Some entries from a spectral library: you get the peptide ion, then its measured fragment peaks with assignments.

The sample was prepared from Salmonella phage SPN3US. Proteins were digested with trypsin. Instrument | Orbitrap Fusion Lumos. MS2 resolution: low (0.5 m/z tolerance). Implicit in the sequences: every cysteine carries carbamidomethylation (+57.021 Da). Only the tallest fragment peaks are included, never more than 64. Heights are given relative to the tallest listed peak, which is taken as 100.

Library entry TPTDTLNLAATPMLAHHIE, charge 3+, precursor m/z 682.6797
110.16 46 imm(H)
117.18 19
120.21 74
171.15 34 a2
175.17 20
185.17 24
199.22 37 b2
201.17 31
229.24 26
233.22 76
251.22 20
261.20 29 y2
275.14 19
314.30 19
372.38 20 b7++
398.25 55 y3
413.41 18
415.29 23 b4
428.88 50
439.88 45
464.33 31 b9++
465.02 18
474.26 72 y8++
474.87 60
516.21 20 b5
522.37 22
524.67 17 y9++
525.41 18
535.33 35 y4
537.33 29
550.43 49 b11++
551.44 19
589.36 19
606.44 42 y5
611.36 19 b6-H2O
617.35 19
629.36 17 b6
633.41 19
652.40 18 y12++
659.36 19
687.40 49
688.37 20
719.50 37 y6
720.52 22 y6 M+1
725.37 19 b7-H2O
743.41 84 b7
744.38 39 b7 M+1
774.39 19
800.54 23
838.47 22 b8-H2O
839.50 19
850.47 21 y7
856.52 46 b8
857.50 30 b8 M+1
878.45 58
879.47 30
884.67 27 b17-H2O++
885.50 20
893.70 22 b17++
895.00 62
947.55 100 y8
948.53 68 y8 M+1
975.00 39
1172.66 45
Reliability: good
Other candidates: PTTDTLNLAATPMLAHHIE: speculative

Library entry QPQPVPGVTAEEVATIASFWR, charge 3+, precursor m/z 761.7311
112.18 30
120.16 100 imm(F)
129.14 33
136.12 77
143.18 31
152.20 34
169.23 39
171.22 39
172.17 42
173.18 37
175.13 62 y1
183.20 36
185.25 40
187.16 40
199.27 41
201.21 47
213.23 45
215.20 37
226.16 41 b2
227.19 49
243.18 33
271.22 36
288.29 51
298.23 30 y4++
312.27 29
337.31 32
364.74 38
472.36 31
476.24 29 y8++
505.29 31
508.31 35 y3
511.49 36
530.33 30
533.40 32
550.37 47 b5
552.92 35 b11++
565.12 33
594.48 53
595.34 45 y4
617.40 32 b12++
648.51 40
666.38 88 y5
667.37 29 y5 M+1
679.43 35
684.36 30
702.36 32 b14++
704.55 36
728.48 63
729.50 35
740.26 36
743.43 45
752.56 48
755.90 79 precursor-H2O+++
778.41 33
779.41 52 y6
793.97 38
867.54 54 y16++
880.46 51 y7
887.57 30
905.55 30
928.53 59
951.48 55 y8
967.42 41
1018.62 42
Reliability: firm

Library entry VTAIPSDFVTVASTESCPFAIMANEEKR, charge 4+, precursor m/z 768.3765
120.15 16 imm(F)
128.23 11
157.16 20 y1-H2O
173.15 42 a2
175.22 19 y1
183.11 39 b2-H2O
185.15 12
201.14 60 b2
202.24 11
217.27 14
229.22 13
254.13 100 b3-H2O
255.19 17
259.16 11
272.27 36 b3
300.13 35
303.29 15 y2
316.26 14
357.28 41 a4
358.27 18
385.27 38 b4
419.25 17
432.24 13 y3
447.20 27
487.26 11
500.34 15
507.46 11
518.35 13
546.29 28
547.25 14
567.34 14
618.10 11
629.30 29
630.36 16
647.34 14
653.59 47 y11++
700.37 10
728.40 18 y6-H2O
729.45 12
733.41 16 y12++
746.40 34 y6
747.42 17 y6 M+1
777.11 24 y13++
777.99 11
817.32 11
832.50 13 y14-H2O++
841.67 16 y14++
851.79 14
852.77 48
877.41 37 y7
878.43 23 y7 M+1
892.24 12 y15++
909.64 13
935.58 25 y16++
936.44 14
971.33 30 y17++
972.08 10
990.48 30 y8
991.50 17 y8 M+1
1061.53 17 y9
1062.57 14 y9 M+1
1071.50 12 y19++
1305.64 20 y11
1306.62 23
Reliability: firm